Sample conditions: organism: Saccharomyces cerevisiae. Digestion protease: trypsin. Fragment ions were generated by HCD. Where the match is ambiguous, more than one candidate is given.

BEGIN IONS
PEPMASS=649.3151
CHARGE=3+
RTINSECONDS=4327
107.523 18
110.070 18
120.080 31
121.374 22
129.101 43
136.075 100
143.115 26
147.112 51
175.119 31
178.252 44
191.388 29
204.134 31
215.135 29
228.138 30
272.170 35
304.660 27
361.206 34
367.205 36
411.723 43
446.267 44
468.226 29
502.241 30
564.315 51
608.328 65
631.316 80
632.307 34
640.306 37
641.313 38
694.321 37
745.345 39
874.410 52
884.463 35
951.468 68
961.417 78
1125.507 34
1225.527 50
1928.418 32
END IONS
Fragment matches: 110.07 is imm H; 129.10 is y1-H2O; 136.08 is imm Y; 147.11 is y1; 204.13 is y2; 304.66 is b5++; 361.21 is b6++; 411.72 is b7++; 631.32 is y5; 745.35 is y6; 874.41 is y7; 961.42 is y8; 1225.53 is y10
Best hit: KDHNILTYSENYTYGK
Chance of being right: 99%
PTMs: none
Calculated monoisotopic mass: 1944.9218 Da
Error: +0.9 ppm
Share of listed intensity explained: 43%